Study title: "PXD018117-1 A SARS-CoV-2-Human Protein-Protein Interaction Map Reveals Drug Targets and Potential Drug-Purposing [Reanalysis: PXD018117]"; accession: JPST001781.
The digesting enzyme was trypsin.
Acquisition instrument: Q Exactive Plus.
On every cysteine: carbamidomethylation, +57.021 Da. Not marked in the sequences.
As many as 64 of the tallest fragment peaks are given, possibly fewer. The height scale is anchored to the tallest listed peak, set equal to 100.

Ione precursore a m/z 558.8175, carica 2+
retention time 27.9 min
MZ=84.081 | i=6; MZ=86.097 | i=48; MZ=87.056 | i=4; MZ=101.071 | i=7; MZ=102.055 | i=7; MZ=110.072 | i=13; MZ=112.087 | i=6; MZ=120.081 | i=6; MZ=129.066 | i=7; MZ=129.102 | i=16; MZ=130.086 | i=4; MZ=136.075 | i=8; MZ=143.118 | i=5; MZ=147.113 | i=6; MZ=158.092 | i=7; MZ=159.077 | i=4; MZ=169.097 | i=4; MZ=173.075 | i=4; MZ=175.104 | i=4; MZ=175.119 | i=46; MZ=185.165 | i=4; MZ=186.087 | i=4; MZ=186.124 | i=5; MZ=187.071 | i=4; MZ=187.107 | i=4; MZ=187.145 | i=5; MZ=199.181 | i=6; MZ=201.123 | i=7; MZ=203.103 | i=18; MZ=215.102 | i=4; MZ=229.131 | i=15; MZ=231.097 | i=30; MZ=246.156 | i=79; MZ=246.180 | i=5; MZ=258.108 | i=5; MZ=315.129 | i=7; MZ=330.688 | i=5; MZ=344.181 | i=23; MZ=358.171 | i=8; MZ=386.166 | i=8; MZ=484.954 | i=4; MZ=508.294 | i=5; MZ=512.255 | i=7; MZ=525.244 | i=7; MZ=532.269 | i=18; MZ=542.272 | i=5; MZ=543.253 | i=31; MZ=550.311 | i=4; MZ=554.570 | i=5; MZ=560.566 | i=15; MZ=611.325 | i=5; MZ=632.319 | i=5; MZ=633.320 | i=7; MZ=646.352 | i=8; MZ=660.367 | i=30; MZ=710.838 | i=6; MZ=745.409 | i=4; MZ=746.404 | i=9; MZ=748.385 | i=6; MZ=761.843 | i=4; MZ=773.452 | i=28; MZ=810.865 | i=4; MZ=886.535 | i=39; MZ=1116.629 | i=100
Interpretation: TELLKELDR, probability 99%
Elemental formula: C48H85N13O17
Share of listed intensity explained: 51%
Bond coverage: 6 of 8
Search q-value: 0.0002
Precursor neutral mass: 1115.620 Da
Labelled peaks: 175.119 -> y(1) | 532.269 -> y(4) | 660.367 -> y(5) | 330.688 -> y(5)^2 | 773.452 -> y(6) | 886.535 -> y(7) | 508.294 -> y(8)^2 | 231.097 -> b(2) | 344.181 -> b(3) | 158.092 -> y(1)-NH3 | 203.103 -> a(2) | 1116.629 -> prec | 84.081 -> Imm-K-NH3 | 86.097 -> Imm-L/I | 102.055 -> Imm-E | 112.087 -> Imm-R-NH3